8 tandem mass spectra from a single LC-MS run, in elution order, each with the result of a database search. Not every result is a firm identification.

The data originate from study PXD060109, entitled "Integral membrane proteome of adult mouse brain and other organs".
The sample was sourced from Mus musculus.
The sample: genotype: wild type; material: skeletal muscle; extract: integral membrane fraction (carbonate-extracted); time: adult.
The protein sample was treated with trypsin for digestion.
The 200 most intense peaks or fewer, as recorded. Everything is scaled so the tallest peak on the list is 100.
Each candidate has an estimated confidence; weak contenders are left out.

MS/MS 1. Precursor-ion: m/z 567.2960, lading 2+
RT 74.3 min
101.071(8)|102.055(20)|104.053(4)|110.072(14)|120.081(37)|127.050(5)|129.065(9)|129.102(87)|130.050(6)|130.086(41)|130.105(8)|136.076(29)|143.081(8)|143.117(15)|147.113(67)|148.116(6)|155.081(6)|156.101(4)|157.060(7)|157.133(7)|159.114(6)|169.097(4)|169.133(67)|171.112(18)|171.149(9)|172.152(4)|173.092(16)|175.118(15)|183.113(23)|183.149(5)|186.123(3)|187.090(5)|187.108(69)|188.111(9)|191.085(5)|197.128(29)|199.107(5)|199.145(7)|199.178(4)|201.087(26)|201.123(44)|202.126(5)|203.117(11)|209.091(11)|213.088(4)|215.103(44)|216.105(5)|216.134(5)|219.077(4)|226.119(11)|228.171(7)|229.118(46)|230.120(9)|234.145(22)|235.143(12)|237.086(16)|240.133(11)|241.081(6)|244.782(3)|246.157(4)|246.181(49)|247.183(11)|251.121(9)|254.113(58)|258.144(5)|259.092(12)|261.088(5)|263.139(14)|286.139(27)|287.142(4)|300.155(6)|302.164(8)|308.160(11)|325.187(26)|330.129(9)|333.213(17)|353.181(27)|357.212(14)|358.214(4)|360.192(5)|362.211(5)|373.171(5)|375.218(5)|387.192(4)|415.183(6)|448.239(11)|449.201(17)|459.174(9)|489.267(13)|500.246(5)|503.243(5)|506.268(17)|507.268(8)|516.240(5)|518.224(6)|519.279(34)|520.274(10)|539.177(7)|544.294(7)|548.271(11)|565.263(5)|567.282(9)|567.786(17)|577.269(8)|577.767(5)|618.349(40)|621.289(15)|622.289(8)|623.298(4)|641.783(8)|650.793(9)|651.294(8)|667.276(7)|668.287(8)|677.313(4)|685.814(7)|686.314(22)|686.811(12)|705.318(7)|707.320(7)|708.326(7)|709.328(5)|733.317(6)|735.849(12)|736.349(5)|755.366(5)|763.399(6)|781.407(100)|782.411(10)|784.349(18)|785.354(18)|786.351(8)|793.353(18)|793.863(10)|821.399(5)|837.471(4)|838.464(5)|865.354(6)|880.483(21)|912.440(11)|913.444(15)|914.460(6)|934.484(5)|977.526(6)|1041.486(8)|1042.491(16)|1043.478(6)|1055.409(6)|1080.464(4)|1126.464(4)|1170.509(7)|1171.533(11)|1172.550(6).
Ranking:
  [Formyl]-QPVYVADVSK (prob. 90%)
Identified fragments:
  101.071 imm Q
  129.065 a1
  129.102 y1-H2O
  130.086 y1-NH3
  130.105 y1-H2O 13C
  136.076 imm Y
  147.113 y1
  148.116 y1 13C
  157.060 b1
  216.134 y2-H2O
  226.119 a2
  234.145 y2
  237.086 b2-NH3
  254.113 b2
  286.139 internal VAD
  287.142 internal VAD 13C
  325.187 a3
  333.213 y3
  353.181 b3
  360.192 internal PVY
  373.171 internal ADVS
  448.239 y4
  449.201 internal YVAD
  489.267 y9^2+
  516.240 b4
  519.279 y5
  618.349 y6
  763.399 y7-H2O
  781.407 y7
  782.411 y7 13C
  784.349 b7-NH3
  880.483 y8
  977.526 y9

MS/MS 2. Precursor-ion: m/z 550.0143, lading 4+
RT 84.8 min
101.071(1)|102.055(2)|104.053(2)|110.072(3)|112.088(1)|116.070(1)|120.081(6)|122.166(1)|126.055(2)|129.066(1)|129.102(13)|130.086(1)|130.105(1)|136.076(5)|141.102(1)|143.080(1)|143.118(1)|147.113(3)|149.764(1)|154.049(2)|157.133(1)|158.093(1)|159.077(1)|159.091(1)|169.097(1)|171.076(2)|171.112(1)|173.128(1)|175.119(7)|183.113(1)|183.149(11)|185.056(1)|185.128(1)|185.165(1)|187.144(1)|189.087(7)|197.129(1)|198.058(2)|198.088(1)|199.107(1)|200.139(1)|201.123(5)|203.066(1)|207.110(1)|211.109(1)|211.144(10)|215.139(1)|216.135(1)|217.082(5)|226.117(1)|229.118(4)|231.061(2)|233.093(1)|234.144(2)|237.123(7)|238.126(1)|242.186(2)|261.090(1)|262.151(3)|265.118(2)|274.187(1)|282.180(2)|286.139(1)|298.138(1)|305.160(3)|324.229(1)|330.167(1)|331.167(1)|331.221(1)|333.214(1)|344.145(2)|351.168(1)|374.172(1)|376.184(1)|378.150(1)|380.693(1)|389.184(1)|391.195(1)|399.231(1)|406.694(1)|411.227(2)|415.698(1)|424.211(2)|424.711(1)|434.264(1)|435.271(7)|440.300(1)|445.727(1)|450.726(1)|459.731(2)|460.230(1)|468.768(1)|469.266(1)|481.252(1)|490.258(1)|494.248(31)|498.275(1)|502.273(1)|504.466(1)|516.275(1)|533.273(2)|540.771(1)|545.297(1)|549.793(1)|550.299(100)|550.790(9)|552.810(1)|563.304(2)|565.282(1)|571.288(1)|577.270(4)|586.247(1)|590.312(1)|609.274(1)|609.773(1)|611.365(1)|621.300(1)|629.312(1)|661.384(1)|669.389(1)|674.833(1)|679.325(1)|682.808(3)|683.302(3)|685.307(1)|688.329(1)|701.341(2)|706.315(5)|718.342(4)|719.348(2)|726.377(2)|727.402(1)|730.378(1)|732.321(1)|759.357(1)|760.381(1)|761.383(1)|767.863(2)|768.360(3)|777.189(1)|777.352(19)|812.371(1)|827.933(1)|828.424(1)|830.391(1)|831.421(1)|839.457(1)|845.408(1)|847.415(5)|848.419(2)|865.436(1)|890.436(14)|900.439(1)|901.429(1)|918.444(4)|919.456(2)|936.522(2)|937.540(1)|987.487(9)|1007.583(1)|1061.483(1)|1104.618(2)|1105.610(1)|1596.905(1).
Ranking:
  TYM[Oxidation]MSN[Deamidated]GYKPAPLDLSHVR (prob. 75%)
  another sequence or form (prob. 25%)
Identified fragments:
  104.053 imm M
  110.072 imm H
  112.088 imm R-NH3
  136.076 imm Y
  158.093 y1-NH3
  175.119 y1
  237.123 a2
  238.126 a2 13C
  265.118 b2
  274.187 y2
  411.227 y7-H2O^2+
  468.768 y8^2+
  469.266 y8^2+ 13C
  481.252 y4-NH3
  498.275 y4
  552.810 y10^2+
  611.365 y5
  726.377 y6
  827.933 y15^2+
  839.457 y7
  936.522 y8
  1104.618 y10

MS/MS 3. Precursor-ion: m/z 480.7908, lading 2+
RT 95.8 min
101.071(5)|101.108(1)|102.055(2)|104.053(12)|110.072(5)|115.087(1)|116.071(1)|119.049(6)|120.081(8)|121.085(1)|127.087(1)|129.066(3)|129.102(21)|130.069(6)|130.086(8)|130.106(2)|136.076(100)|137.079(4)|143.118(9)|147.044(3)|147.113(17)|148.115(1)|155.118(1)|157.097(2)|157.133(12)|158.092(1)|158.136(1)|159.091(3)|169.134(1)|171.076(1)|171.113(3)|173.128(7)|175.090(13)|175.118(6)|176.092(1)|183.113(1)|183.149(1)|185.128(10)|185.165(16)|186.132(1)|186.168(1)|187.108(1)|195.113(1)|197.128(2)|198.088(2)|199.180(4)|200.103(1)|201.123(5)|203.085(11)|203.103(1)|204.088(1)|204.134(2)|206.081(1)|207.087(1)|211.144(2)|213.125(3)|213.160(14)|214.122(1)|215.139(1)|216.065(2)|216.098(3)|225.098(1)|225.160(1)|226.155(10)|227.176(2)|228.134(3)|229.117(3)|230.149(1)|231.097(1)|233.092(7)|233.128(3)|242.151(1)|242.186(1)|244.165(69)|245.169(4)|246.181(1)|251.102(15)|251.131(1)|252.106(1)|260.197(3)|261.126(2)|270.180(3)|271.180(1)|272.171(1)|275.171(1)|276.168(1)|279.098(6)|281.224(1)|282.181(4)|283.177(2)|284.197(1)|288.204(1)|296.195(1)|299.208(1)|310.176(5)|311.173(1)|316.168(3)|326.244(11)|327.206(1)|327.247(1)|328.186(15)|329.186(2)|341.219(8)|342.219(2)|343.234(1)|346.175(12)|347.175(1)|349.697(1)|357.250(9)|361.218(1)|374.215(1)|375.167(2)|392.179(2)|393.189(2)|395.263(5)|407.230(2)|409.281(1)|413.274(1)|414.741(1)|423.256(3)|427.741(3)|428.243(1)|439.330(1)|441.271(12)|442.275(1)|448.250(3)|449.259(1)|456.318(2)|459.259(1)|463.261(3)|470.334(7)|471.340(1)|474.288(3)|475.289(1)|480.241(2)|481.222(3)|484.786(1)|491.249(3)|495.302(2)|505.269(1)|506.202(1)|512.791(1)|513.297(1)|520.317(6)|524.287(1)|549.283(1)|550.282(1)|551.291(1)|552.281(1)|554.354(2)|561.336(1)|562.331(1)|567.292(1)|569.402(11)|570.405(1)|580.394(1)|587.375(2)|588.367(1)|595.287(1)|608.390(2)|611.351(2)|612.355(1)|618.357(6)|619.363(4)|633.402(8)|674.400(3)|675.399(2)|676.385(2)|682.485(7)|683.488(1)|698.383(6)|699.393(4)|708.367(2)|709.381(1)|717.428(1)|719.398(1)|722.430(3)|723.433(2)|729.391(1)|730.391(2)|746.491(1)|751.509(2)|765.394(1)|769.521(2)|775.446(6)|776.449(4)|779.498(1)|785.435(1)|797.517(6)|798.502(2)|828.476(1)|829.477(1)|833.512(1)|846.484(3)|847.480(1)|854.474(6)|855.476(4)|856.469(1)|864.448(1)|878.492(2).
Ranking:
  [Formyl]-YSLVIIPK (prob. 80%)
  YS[Formyl]LVIIPK (prob. 5%)
  another sequence or form (prob. 15%)
Positional isomers that this scan does not fully resolve.
Identified fragments (first sequence):
  101.108 imm K
  129.102 y1-H2O
  130.086 y1-NH3
  130.106 y1-H2O 13C
  136.076 imm Y
  137.079 imm Y 13C
  147.113 y1
  148.115 y1 13C
  226.155 y2-H2O
  244.165 y2
  245.169 y2 13C
  251.102 a2
  252.106 a2 13C
  279.098 b2
  326.244 internal LVI
  327.247 internal LVI 13C
  357.250 y3
  392.179 b3
  413.274 internal SLVI
  439.330 internal LVII
  470.334 y4
  471.340 y4 13C
  491.249 b4
  569.402 y5
  570.405 y5 13C
  682.485 y6
  683.488 y6 13C
  751.509 y7-H2O
  769.521 y7

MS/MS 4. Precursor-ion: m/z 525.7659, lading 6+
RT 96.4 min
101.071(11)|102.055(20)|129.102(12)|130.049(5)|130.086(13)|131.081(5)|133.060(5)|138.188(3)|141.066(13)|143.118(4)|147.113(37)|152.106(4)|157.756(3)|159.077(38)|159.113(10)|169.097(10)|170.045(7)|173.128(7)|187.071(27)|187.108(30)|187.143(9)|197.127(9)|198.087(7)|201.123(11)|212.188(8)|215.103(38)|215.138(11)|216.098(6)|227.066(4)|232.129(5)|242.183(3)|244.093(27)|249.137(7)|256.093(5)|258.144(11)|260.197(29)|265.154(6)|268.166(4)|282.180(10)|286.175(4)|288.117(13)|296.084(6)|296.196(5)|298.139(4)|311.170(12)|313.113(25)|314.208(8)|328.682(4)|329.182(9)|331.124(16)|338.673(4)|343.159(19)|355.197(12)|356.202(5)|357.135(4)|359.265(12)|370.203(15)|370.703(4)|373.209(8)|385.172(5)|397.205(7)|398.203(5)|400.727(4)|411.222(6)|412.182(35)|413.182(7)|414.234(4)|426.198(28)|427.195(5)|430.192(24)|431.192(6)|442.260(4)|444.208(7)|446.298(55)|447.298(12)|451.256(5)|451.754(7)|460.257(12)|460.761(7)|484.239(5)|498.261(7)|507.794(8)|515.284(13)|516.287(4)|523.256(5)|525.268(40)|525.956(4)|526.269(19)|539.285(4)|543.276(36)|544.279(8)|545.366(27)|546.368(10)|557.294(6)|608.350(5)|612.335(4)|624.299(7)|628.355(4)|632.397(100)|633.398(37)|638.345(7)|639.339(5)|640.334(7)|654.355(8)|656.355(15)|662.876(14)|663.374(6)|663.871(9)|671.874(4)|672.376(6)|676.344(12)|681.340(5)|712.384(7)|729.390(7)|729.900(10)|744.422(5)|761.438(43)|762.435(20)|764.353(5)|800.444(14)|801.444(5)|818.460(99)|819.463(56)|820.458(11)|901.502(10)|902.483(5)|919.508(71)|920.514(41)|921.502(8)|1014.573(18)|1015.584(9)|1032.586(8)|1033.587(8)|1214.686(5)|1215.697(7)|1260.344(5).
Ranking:
  TGQ[Deamidated]LAAIKVMDVTGDEEEEIKQEINM[Oxidation]LK (prob. 45%)
  TGQ[Deamidated]LAAIKVM[Oxidation]DVTGDEEEEIKQEINMLK (prob. 35%)
  another sequence or form (prob. 20%)
Positional isomers that this scan does not fully resolve.
Identified fragments (first sequence):
  101.071 imm Q
  102.055 imm E
  129.102 y1-H2O
  130.086 y1-NH3
  131.081 a2
  141.066 b2-H2O
  147.113 y1
  159.077 b2
  260.197 y2
  288.117 b3
  442.260 b9^2+
  507.794 b10^2+
  515.284 a6
  516.287 a6 13C
  543.276 b6
  544.279 b6 13C
  638.345 b7-H2O
  639.339 b7-NH3
  656.355 b7
  1014.573 b10
  1015.584 b10 13C

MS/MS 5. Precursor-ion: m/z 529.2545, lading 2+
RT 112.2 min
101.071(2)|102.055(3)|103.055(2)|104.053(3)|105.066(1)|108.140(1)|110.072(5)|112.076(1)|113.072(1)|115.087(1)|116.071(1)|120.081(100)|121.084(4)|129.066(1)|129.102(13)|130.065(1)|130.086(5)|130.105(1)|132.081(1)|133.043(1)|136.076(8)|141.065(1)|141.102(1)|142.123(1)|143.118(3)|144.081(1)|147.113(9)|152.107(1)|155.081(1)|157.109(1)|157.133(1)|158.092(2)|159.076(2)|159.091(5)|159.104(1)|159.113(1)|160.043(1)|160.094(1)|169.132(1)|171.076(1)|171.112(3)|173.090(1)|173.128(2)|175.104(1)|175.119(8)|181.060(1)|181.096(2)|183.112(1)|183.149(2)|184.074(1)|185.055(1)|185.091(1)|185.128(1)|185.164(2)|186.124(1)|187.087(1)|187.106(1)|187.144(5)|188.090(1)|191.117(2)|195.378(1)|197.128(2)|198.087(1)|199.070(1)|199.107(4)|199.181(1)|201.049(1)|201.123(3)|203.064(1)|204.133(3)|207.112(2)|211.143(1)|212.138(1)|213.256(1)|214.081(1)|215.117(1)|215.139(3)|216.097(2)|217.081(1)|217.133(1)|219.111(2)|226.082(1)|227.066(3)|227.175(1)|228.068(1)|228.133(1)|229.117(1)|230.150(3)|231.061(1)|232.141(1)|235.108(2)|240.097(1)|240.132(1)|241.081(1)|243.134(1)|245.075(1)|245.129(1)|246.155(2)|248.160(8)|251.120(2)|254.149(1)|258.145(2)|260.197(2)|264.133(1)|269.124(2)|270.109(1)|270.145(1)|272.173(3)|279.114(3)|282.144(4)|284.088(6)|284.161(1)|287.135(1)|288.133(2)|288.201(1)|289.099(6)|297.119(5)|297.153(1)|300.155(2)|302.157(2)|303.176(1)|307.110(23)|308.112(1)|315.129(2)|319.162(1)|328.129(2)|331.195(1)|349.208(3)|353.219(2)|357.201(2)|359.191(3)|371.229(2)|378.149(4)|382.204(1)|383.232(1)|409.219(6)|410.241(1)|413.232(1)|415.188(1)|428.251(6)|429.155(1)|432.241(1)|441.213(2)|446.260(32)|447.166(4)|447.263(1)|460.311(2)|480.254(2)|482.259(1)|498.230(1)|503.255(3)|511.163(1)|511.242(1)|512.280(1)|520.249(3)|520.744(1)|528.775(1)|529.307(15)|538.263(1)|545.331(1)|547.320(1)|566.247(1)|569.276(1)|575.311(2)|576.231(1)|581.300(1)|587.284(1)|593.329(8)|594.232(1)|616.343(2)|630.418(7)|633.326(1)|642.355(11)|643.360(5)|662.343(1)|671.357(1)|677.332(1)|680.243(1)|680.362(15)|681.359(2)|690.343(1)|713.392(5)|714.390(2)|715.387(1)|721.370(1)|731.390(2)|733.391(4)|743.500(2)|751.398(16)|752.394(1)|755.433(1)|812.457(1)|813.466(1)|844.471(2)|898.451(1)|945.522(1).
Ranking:
  [Formyl]-MFASFPTTK (prob. 80%)
  another sequence or form (prob. 20%)
Identified fragments:
  104.053 imm M
  120.081 imm F
  121.084 imm F 13C
  129.102 y1-H2O
  130.086 y1-NH3
  130.105 y1-H2O 13C
  141.065 internal AS-H2O
  147.113 y1
  159.076 internal AS
  160.043 b1
  171.112 internal PT-CO
  181.096 internal PT-H2O
  191.117 internal FA-CO
  199.107 internal PT
  207.112 internal SF-CO
  217.133 internal FP-CO
  219.111 internal FA
  230.150 y2-H2O
  235.108 internal SF
  245.129 internal FP
  248.160 y2
  279.114 a2
  282.144 internal PTT-H2O
  289.099 b2-H2O
  300.155 internal PTT
  307.110 b2
  308.112 b2 13C
  331.195 y3-H2O
  349.208 y3
  378.149 b3
  428.251 y4-H2O
  446.260 y4
  447.166 b4-H2O
  447.263 y4 13C
  520.249 precursor-H2O^2+
  593.329 y5
  594.232 b5-H2O
  680.362 y6
  681.359 y6 13C
  733.391 y7-H2O
  751.398 y7

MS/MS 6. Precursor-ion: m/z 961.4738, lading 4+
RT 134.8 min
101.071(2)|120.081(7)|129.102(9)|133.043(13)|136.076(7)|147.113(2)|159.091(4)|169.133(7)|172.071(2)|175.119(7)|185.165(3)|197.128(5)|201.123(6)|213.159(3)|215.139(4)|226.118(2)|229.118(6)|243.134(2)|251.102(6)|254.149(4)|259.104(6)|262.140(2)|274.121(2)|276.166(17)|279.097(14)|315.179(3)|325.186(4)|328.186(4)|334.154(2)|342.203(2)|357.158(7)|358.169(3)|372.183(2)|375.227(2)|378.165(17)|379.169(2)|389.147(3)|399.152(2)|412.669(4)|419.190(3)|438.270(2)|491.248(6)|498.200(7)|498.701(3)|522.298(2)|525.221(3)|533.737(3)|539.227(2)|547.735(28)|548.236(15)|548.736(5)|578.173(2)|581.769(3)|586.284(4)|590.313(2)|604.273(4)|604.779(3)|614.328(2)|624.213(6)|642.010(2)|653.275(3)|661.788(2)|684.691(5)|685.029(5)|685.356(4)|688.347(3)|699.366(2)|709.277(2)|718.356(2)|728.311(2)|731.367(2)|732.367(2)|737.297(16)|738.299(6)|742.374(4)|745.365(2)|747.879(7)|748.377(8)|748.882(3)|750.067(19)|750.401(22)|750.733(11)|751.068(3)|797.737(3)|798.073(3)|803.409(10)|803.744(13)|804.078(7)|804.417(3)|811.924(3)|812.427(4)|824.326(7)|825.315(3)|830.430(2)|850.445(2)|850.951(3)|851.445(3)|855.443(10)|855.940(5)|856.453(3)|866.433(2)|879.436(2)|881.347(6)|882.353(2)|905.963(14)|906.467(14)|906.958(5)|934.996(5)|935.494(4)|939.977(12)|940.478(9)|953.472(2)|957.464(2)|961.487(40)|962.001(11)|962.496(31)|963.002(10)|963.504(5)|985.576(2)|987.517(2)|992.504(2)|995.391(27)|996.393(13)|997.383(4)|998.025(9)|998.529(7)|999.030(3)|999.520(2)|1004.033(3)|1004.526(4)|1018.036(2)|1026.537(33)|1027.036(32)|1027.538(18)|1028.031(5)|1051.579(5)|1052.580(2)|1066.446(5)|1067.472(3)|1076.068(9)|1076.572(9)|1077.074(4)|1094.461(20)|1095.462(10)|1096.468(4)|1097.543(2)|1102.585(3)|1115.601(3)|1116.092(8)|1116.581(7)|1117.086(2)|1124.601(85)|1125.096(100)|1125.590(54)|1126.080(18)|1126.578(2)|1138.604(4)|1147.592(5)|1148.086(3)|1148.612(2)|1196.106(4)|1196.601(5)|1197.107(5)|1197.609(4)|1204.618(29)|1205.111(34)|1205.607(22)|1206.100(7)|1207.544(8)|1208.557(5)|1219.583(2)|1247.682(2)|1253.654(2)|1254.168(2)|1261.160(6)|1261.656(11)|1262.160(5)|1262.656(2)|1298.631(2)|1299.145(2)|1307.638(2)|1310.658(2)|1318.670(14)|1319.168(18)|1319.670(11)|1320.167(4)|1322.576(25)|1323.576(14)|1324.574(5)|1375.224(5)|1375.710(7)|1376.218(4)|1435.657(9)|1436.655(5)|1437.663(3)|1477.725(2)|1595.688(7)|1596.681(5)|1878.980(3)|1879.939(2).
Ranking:
  M[Oxidation]FMS[Dehydrated]ELSGNVIDIC[Carbamidomethyl]PVGALTSKPYAFTARPWETR (prob. 35%)
  M[Oxidation]FMSE[Dehydrated]LSGNVIDIC[Carbamidomethyl]PVGALTSKPYAFTARPWETR (prob. 30%)
  M[Oxidation]FMSELS[Dehydrated]GNVIDIC[Carbamidomethyl]PVGALTSKPYAFTARPWETR (prob. 15%)
  MFM[Oxidation]S[Dehydrated]ELSGNVIDIC[Carbamidomethyl]PVGALTSKPYAFTARPWETR (prob. 5%)
  another sequence or form (prob. 15%)
Positional isomers that this scan does not fully resolve.
Identified fragments (first sequence):
  120.081 imm F
  133.043 imm C(cam)
  136.076 imm Y
  159.091 imm W
  169.133 internal PV-CO
  172.071 internal GN
  175.119 y1
  185.165 internal VI-CO
  197.128 internal PV
  201.123 internal LS
  213.159 internal VI
  215.139 internal LT
  229.118 internal ID
  243.134 internal EL
  254.149 internal PVG
  259.104 internal SGN
  274.121 internal IC[Carbamidomethyl]
  276.166 y2
  325.186 internal PVGA
  328.186 internal VID
  342.203 internal IDI
  357.158 internal C[Carbamidomethyl]PV
  358.169 internal SGNV
  389.147 internal DIC[Carbamidomethyl]
  438.270 internal PVGAL
  624.213 b5
  642.010 y16^3+
  684.691 y18^3+
  685.029 y18^3+ 13C
  688.347 y5
  737.297 b6
  738.299 b6 13C
  747.879 y12^2+
  748.377 y12^2+ 13C
  748.882 y12^2+ 13C2
  750.067 y20^3+
  750.401 y20^3+ 13C
  750.733 y20^3+ 13C2
  751.068 y20^3+ 13C3
  803.409 y21^3+
  803.744 y21^3+ 13C
  804.078 y21^3+ 13C2
  804.417 y21^3+ 13C3
  811.924 y13^2+
  812.427 y13^2+ 13C
  824.326 b7
  855.443 y14^2+
  855.940 y14^2+ 13C
  879.436 y23^3+
  881.347 b8
  882.353 b8 13C
  905.963 y15^2+
  906.467 y15^2+ 13C
  995.391 b9
  996.393 b9 13C
  998.025 y17^2+
  998.529 y17^2+ 13C
  999.030 y17^2+ 13C2
  1018.036 y18-NH3^2+
  1026.537 y18^2+
  1027.036 y18^2+ 13C
  1027.538 y18^2+ 13C2
  1028.031 y18^2+ 13C3
  1076.068 y19^2+
  1076.572 y19^2+ 13C
  1077.074 y19^2+ 13C2
  1094.461 b10
  1095.462 b10 13C
  1096.468 b10 13C2
  1115.601 y20-H2O^2+
  1116.092 y20-NH3^2+
  1124.601 y20^2+
  1125.096 y20^2+ 13C
  1125.590 y20^2+ 13C2
  1196.106 y21-NH3^2+
  1196.601 y21-NH3^2+ 13C
  1197.107 y21-NH3^2+ 13C2
  1197.609 y21-NH3^2+ 13C3
  1204.618 y21^2+
  1205.111 y21^2+ 13C
  1205.607 y21^2+ 13C2
  1206.100 y21^2+ 13C3
  1207.544 b11
  1208.557 b11 13C
  1261.160 y22^2+
  1261.656 y22^2+ 13C
  1262.160 y22^2+ 13C2
  1262.656 y22^2+ 13C3
  1318.670 y23^2+
  1319.168 y23^2+ 13C
  1319.670 y23^2+ 13C2
  1320.167 y23^2+ 13C3
  1322.576 b12
  1323.576 b12 13C
  1324.574 b12 13C2
  1375.224 y24^2+
  1435.657 b13
  1436.655 b13 13C
  1437.663 b13 13C2
  1477.725 y12-NH3
  1595.688 b14
  1596.681 b14 13C

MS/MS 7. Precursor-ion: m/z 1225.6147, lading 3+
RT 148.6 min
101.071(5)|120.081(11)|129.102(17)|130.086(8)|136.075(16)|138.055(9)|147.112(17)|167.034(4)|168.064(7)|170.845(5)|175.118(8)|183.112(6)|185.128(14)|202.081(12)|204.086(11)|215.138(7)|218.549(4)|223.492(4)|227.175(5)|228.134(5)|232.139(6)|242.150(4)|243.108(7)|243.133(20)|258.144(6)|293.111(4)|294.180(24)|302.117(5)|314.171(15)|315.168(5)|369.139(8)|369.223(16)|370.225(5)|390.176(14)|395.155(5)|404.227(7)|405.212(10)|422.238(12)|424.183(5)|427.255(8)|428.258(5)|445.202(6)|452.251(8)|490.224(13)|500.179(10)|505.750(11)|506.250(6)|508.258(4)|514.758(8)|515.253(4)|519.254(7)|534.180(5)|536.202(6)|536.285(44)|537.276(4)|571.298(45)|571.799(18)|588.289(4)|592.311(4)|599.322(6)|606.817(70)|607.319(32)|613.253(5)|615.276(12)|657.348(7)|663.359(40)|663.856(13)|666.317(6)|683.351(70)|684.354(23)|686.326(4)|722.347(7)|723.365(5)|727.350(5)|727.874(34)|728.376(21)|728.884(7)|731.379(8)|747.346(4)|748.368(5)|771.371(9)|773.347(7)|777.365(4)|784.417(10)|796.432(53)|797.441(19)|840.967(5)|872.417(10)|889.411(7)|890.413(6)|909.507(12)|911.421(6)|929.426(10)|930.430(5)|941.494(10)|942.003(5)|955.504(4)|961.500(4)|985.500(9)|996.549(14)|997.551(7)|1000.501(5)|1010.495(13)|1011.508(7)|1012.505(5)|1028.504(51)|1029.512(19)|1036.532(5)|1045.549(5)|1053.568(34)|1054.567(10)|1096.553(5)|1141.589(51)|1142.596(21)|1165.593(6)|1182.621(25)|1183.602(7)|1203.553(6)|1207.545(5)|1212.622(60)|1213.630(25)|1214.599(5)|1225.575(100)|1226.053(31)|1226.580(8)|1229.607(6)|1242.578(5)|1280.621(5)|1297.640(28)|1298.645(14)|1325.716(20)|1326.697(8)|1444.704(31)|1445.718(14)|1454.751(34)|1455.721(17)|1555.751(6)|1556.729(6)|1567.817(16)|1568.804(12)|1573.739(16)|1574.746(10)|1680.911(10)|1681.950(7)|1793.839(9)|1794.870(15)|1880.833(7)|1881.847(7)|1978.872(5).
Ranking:
  KPPT[Formyl]FGDASVIALELLNSGYEFDEGSIIFNQFK (prob. 70%)
  [Formyl]-KPPTFGDASVIALELLNSGYEFDEGSIIFNQFK (prob. 15%)
  another sequence or form (prob. 15%)
Positional isomers that this scan does not fully resolve.
Identified fragments (first sequence):
  101.071 imm Q
  120.081 imm F
  129.102 y1-H2O
  130.086 y1-NH3
  136.075 imm Y
  147.112 y1
  185.128 internal IA
  202.081 internal NS
  215.138 internal LE-CO
  227.175 internal LL
  228.134 internal LN
  243.108 internal NQ
  243.133 internal LE
  258.144 internal ASV
  293.111 internal YE
  294.180 y2
  314.171 internal ALE
  315.168 internal LNS
  390.176 internal FNQ
  404.227 y3-H2O
  405.212 y3-NH3
  422.238 y3
  427.255 internal IALE
  428.258 internal IALE 13C
  452.251 b4
  505.750 b10-H2O^2+
  506.250 b10-H2O^2+ 13C
  514.758 b10^2+
  519.254 y4-NH3
  536.285 y4
  571.298 b11^2+
  571.799 b11^2+ 13C
  599.322 b5
  606.817 b12^2+
  607.319 b12^2+ 13C
  663.359 b13^2+
  663.856 b13^2+ 13C
  666.317 y5-NH3
  683.351 y5
  684.354 y5 13C
  727.874 b14^2+
  728.376 b14^2+ 13C
  728.884 b14^2+ 13C2
  771.371 b7
  784.417 b15^2+
  796.432 y6
  797.441 y6 13C
  840.967 b16^2+
  909.507 y7
  911.421 b9-H2O
  929.426 b9
  930.430 b9 13C
  941.494 b18^2+
  942.003 b18^2+ 13C
  961.500 b19-NH3^2+
  996.549 y8
  997.551 y8 13C
  1000.501 a10
  1010.495 b10-H2O
  1028.504 b10
  1029.512 b10 13C
  1036.532 y9-NH3
  1053.568 y9
  1054.567 y9 13C
  1141.589 b11
  1142.596 b11 13C
  1165.593 y10-NH3
  1182.621 y10
  1212.622 b12
  1213.630 b12 13C
  1280.621 y11-NH3
  1297.640 y11
  1298.645 y11 13C
  1325.716 b13
  1444.704 y12
  1445.718 y12 13C
  1454.751 b14
  1555.751 y13-H2O
  1556.729 y13-NH3
  1567.817 b15
  1573.739 y13
  1574.746 y13 13C
  1680.911 b16
  1793.839 y15
  1880.833 y16
  1881.847 y16 13C

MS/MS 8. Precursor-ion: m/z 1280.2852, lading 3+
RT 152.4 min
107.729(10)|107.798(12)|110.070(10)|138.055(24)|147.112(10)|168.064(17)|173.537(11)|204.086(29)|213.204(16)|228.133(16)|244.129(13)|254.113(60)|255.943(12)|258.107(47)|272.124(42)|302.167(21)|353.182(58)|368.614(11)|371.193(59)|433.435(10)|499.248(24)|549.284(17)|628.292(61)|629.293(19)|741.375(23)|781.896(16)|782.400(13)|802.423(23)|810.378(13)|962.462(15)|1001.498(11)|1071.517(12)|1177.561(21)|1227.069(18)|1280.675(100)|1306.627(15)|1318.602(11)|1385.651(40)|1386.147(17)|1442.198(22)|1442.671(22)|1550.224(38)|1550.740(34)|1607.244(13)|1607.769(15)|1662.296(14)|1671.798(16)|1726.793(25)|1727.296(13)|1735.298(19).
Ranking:
  [Formyl]-VGSVQELSELSETVLETLHDAMHETLC[Carbamidomethyl]PGVTDVSK (prob. 40%)
  another sequence or form (prob. 60%)
Identified fragments:
  110.070 imm H
  147.112 y1
  228.133 internal VQ
  244.129 a3
  254.113 b3-H2O
  258.107 internal QE
  272.124 b3
  353.182 b4-H2O
  371.193 b4
  499.248 b5
  549.284 y5
  628.292 b6
  629.293 b6 13C
  741.375 b7
  802.423 y8
  962.462 y9
  1442.671 y13
  1662.296 y30-NH3^2+